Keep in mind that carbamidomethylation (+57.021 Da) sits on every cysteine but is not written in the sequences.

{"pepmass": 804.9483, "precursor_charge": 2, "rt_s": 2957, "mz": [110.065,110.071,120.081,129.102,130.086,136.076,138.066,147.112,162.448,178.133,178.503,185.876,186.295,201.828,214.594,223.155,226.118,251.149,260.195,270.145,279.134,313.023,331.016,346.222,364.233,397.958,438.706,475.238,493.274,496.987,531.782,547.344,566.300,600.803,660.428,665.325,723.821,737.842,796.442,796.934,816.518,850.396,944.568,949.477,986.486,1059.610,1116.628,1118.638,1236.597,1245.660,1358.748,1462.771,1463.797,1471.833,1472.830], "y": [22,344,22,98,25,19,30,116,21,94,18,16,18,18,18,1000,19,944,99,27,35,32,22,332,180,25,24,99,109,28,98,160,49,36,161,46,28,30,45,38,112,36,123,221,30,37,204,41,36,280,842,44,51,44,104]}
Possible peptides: {"HILEGDQGVISSLLK": 0.99}
Formula: C71H121N19O23; Monoisotopic mass: 1607.8883 Da; Protein: Putative RNA-binding protein 15B (RBM15B, Q8NDT2); Precursor neutral mass: 1607.882 Da
Fragment assignments:
* 110.07 = immonium H
* 129.10 = y1-18
* 130.09 = y1-17
* 147.11 = y1
* 223.16 = a2
* 251.15 = b2
* 260.20 = y2
* 346.22 = b3-18
* 364.23 = b3
* 475.24 = b9^2+
* 493.27 = b4
* 531.78 = b10^2+
* 547.34 = y5
* 660.43 = y6
* 665.33 = b6
* 796.44 = parent-17^2+
* 816.52 = y8
* 850.40 = b8
* 944.57 = y9
* 949.48 = b9
* 1059.61 = y10
* 1116.63 = y11
* 1245.66 = y12
* 1358.75 = y13
* 1462.77 = b14
* 1471.83 = y14

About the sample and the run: This sample is of Homo sapiens origin. Ions fragmented via HCD.